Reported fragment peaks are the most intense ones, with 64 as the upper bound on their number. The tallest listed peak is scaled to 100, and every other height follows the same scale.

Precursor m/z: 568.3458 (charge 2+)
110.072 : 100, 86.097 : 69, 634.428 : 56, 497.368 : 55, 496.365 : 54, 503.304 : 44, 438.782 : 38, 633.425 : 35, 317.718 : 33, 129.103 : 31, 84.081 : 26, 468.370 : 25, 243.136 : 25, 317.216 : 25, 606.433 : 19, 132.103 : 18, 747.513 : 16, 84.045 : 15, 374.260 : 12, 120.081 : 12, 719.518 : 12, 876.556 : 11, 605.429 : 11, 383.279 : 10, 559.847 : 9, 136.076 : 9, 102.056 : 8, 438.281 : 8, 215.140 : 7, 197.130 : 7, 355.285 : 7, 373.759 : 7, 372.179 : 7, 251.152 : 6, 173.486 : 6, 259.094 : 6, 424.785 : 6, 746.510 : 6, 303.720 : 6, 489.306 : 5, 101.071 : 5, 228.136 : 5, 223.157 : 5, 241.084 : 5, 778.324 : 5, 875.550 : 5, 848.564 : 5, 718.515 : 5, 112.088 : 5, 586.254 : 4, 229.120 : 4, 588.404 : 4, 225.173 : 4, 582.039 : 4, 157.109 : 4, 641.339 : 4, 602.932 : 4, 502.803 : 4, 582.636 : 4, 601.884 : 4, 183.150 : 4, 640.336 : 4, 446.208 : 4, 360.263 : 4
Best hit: RLLLHLEEL
Confidence: very likely
Also possible: none close
Theoretical neutral mass: 1134.6761 Da | Bonds covered: 6 of 8 | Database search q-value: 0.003 | Residues whose order the peaks leave open: R1-L3
Identified fragments:
immonium H	110.072
immonium L/I	86.097
b4	496.365
b5	633.425
a4	468.370
y2-H2O	243.136
b5^2+	317.216
y1	132.103
immonium E-H2O	84.045
a5	605.429
b3	383.279
immonium E	102.056
b7^2+	438.281
a3	355.285
b6^2+	373.759
y3-H2O	372.179
b6	746.510
b7	875.550
a6	718.515
immonium R-NH3	112.088
b8^2+	502.803
y5	640.336

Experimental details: Source species: Homo sapiens. No protease step here; the peptides were measured undigested. Instrument: Orbitrap Fusion, HCD.